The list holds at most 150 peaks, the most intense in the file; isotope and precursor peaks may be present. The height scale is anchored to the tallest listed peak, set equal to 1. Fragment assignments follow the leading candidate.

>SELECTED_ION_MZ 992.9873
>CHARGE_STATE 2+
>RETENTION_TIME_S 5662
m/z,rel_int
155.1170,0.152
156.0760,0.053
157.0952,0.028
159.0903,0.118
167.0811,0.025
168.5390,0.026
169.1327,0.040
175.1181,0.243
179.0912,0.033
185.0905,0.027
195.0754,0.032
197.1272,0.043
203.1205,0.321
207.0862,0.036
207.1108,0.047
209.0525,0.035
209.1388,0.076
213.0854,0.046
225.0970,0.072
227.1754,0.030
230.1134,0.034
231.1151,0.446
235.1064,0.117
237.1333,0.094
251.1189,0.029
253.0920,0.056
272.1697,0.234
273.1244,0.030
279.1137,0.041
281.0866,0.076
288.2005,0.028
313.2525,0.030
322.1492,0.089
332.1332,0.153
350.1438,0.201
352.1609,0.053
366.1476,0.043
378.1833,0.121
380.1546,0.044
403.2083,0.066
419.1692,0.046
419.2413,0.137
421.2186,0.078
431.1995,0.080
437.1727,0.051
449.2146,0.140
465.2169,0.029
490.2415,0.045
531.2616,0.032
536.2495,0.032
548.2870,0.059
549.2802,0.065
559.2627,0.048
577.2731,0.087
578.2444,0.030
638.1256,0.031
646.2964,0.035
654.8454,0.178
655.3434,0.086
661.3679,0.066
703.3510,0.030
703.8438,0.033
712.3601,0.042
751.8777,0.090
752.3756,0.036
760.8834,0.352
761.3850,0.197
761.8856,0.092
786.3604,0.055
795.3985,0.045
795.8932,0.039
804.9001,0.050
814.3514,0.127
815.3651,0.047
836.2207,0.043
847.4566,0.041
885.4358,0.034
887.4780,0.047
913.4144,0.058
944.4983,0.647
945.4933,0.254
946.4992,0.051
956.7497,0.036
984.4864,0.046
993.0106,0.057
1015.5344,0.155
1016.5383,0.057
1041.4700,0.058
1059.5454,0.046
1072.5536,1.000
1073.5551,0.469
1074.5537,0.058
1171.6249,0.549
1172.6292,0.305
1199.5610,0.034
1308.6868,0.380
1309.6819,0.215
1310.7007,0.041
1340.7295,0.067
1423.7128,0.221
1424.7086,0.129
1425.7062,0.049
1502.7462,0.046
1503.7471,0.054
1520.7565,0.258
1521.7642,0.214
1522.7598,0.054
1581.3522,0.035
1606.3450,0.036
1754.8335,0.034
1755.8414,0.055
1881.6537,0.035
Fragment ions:
ion	m/z
y1 +R	175.12
y2 +I	288.20
y3 +M	419.24
y4 +E	548.29
y5 +L	661.37
y6 +W	847.46
y7 +P	944.50
y8 +A	1015.53
y9 +G	1072.55
y10 +V	1171.62
y11 +H	1308.69
y11^2+	654.85
y12 +N[Deamidated]	1423.71
y12^2+	712.36
y13 +P	1520.76
y13^2+	760.88
b2 +VM	231.12
b3 +F	378.18
b4 +S	465.22
b7 +PN[Deamidated]H	814.35
b8 +V	913.41
b10 +GA	1041.47
y4-NH3	531.26
y12-H2O^2+	703.35
y12-NH3^2+	703.84
y13-H2O	1502.75
y13-NH3	1503.75
y13-H2O^2+	751.88
y14-H2O^2+	795.40
a2	203.12
a7	786.36
precursor-NH3^2+	984.49
int. VG	157.10
int. SP-H2O	167.08
int. SP	185.09
int. FS-CO	207.11
int. HV-CO	209.14
int. PN[Deamidated]	213.09
int. N[Deamidated]H-CO	225.10
int. FS	235.11
int. HV	237.13
int. MF-CO	251.12
int. N[Deamidated]H	253.09
int. MF	279.11
int. PN[Deamidated]H	350.14
int. N[Deamidated]HV	352.16
int. MFS	366.15
int. SPN[Deamidated]H	437.17
int. PN[Deamidated]HV	449.21
int. PN[Deamidated]HVGA	577.27
imm W	159.09
y11^2+ isotope	655.34
y13-H2O^2+ isotope	752.38
y13^2+ isotope	761.39
y13^2+ 2nd isotope	761.89
y14-H2O^2+ isotope	795.89
y7 isotope	945.49
y7 2nd isotope	946.50
y8 isotope	1016.54
y9 isotope	1073.56
y9 2nd isotope	1074.55
y10 isotope	1172.63
y11 isotope	1309.68
y12 isotope	1424.71
y12 2nd isotope	1425.71
y13 isotope	1521.76
y13 2nd isotope	1522.76
Best candidate: VMFSPN[Deamidated]HVGAPWLEMIR
Estimated confidence: 99%
PTMs: deamidation on N6
Molecular formula: C91H137N23O23S2
Precursor error: -5.0 ppm
Matched intensity: 80%
From protein: Plastocyanin-like domain-containing protein (NITMOv2_3660, A0A0K2GHG0)
Residues: 686-702
Protein's organism: Nitrospira moscoviensis
Measured neutral mass: 1983.960 Da
Order taken from the database: V1-M2

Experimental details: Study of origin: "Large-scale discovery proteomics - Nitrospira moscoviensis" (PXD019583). The specimen is from Nitrospira moscoviensis. Conditions of this sample: run type: fraction series; strain: M-1; genome: NZ_CP011801.1; material: cells; medium: NOB mineral salts medium with nitrite; setting: membrane bioreactor, steady state; extract: soluble protein fraction, high pH reversed-phase fractionated; fraction: high pH fraction 8. The protease here was trypsin. Measurements were performed with Q Exactive as the instrument.